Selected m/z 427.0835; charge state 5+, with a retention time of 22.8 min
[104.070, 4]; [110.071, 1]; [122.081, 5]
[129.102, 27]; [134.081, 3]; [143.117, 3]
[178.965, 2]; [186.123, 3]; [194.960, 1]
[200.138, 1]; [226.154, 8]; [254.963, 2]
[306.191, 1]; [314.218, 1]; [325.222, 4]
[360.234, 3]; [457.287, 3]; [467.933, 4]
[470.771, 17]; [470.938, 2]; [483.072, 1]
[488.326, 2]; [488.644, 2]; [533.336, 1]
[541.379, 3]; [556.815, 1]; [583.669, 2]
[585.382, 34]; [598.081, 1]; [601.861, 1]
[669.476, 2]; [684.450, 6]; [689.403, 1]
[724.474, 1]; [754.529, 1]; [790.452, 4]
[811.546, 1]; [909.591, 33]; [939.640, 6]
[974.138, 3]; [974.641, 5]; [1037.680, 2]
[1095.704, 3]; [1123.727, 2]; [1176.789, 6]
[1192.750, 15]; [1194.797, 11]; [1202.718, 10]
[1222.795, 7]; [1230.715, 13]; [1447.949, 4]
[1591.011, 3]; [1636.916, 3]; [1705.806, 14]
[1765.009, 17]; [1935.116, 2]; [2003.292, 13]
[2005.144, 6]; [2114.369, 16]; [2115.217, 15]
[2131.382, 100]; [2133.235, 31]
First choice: GKKVKKAAKPSVPKVPKGRK [confident, 99%]
Mass error: -1.4 ppm; Bond coverage: 14 of 19; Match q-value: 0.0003; Source protein: H1.10 linker histone (H1-10, F1MMU4); Position in protein: 331-350; Residues the ladder does not order: V4-K5, P13-K14, G18-K20
Labelled peaks:
360.234  y3
488.326  y4
585.382  y5
684.450  y6
909.591  y8
1095.704  y10
1192.750  y11
1591.011  y15
1037.680  y19^2+
186.123  b2
314.218  b3
541.379  b5
669.476  b6
811.546  b8
939.640  b9
1123.727  b11
1222.795  b12
1447.949  b14
724.474  b14^2+
129.102  y1-H2O
1194.797  a12
2131.382  p
325.222  internal VPK

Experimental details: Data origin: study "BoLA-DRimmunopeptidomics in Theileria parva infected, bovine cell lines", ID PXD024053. In terms of species, the sample is from Bos taurus. The samples were not digested with a protease.